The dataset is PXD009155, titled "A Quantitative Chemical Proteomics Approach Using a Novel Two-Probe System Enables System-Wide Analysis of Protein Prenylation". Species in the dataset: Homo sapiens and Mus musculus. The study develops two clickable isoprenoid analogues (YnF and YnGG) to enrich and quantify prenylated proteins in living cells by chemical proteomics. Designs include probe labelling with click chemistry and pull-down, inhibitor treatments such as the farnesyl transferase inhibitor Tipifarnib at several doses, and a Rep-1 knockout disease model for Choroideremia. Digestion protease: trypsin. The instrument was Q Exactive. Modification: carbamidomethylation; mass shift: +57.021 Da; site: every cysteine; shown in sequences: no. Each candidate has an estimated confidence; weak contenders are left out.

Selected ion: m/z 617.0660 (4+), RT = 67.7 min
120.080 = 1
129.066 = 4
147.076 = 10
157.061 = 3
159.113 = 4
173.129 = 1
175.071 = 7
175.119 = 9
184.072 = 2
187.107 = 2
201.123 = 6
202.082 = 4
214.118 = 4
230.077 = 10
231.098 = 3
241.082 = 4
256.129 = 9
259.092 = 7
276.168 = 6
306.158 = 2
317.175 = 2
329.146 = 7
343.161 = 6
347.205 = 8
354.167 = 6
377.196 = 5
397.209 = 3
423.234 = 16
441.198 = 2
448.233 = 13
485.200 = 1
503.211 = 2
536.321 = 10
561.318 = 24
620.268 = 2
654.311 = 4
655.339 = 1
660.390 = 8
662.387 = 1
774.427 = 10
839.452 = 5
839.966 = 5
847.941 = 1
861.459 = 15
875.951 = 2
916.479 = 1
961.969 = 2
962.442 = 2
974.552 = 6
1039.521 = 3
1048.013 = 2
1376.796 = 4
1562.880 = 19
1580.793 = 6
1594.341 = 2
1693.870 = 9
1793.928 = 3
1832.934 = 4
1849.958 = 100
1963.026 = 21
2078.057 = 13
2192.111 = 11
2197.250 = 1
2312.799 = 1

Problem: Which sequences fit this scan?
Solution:
1) SSVNDIGDDWKATRVGIN[+0.9840]IFTR, fairly confident, 90%

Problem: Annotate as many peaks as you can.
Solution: 120.080 immonium F, 147.076 a2, 157.061 b2-H2O, 159.113 int(SV-CO), 175.071 b2, 175.119 y1, 187.107 int(SV), 202.082 int(ND-CO), 214.118 int(VN), 230.077 int(ND), 256.129 b3-H2O, 276.168 y2, 317.175 y5-H2O^2+, 329.146 int(VND), 343.161 int(NDI), 423.234 y3, 485.200 b5-H2O, 503.211 b5, 536.321 y4, 839.452 y14^2+, 916.479 y16-H2O^2+, 1039.521 y18^2+, 1376.796 y12, 1562.880 y13, 1832.934 y16-NH3, 1849.958 y16, 1963.026 y17, 2078.057 y18, 2192.111 y19

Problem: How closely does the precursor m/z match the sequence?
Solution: The expected m/z is 617.0659, making the error +0.1 ppm.

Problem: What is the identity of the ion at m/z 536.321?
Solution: m/z 536.321 is assigned as y4, that is, the last 4 residues (IFTR), charge 1+.

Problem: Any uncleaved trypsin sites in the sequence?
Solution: 2; cleavage was missed after K11 and R14.

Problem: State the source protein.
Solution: Avidin (AVD, P02701, Gallus gallus), residues 125 to 146.